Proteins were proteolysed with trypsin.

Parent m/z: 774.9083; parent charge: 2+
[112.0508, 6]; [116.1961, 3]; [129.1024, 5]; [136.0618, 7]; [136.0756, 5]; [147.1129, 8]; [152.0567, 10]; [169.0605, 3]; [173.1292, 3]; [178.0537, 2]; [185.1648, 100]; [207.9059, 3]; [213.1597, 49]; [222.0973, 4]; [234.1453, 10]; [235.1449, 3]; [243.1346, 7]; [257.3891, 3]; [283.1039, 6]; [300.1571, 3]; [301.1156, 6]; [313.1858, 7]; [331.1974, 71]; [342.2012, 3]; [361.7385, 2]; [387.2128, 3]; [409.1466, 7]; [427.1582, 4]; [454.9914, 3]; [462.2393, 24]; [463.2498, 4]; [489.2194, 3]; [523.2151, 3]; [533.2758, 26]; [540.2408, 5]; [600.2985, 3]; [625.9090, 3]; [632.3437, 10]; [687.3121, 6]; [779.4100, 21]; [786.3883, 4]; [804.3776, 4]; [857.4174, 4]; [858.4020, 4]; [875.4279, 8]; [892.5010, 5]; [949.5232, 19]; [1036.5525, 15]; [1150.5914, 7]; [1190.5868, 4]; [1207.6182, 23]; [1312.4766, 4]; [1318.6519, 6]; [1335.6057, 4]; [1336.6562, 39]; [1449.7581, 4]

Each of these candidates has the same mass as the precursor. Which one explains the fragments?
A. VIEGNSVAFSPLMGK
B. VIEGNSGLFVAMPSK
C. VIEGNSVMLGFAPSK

B (VIEGNSGLFVAMPSK). Matched b and y ions stand at 12 for A, 16 for B and 12 for C.

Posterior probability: 99%
Marked peaks:
147.11 → y1
234.15 → y2
331.20 → y3
462.24 → y4
533.28 → y5
632.34 → y6
779.41 → y7
892.50 → y8
949.52 → y9
1036.55 → y10
1150.59 → y11
1207.62 → y12
1336.66 → y13
213.16 → b2
342.20 → b3
600.30 → b6
129.10 → y1-H2O
313.19 → y3-H2O
1190.59 → y12-NH3
1318.65 → y13-H2O
185.16 → a2
243.13 → internal IE
283.10 → internal EGN-H2O
300.16 → internal IEG
301.12 → internal EGN